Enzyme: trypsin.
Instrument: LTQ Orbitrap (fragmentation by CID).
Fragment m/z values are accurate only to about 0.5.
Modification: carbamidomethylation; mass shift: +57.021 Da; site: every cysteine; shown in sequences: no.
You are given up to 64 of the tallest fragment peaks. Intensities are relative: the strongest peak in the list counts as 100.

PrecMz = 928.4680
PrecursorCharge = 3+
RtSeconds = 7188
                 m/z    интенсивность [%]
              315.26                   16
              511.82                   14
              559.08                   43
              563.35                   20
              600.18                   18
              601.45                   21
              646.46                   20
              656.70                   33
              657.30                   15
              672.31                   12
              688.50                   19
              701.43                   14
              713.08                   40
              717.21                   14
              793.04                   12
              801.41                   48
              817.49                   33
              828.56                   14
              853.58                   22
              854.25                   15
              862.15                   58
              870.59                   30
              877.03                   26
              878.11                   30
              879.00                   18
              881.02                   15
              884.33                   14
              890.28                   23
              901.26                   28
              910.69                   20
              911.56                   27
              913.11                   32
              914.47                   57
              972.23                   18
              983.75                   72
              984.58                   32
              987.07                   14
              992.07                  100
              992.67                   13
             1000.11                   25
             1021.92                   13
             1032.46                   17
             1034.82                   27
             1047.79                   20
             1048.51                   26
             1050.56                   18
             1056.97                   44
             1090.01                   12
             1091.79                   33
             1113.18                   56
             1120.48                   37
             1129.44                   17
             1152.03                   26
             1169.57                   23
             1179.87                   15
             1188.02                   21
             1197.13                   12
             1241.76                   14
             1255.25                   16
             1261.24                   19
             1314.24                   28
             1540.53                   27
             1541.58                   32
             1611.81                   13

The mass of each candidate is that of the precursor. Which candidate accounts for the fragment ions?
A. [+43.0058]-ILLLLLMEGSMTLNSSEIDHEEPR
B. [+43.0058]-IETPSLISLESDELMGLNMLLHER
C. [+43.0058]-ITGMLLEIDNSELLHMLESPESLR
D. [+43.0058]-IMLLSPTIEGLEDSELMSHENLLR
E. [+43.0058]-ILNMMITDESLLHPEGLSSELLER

It's C: [+43.0058]-ITGMLLEIDNSELLHMLESPESLR. Totals of matched b and y ions: 6 for A, 3 for B, 21 for C, 5 for D and 2 for E.

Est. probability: 90%
Peaks accounted for: 315.26 b3; 559.08 b5; 601.45 y5; 672.31 b6; 688.50 y6; 713.08 y12^2; 801.41 b7; 817.49 y7; 862.15 b15^2; 878.11 y15^2; 914.47 b8; 992.07 y17^2; 1048.51 b18^2; 1056.97 y18^2; 1091.79 b19^2; 1113.18 y19^2; 1169.57 y20^2; 1314.24 y23^2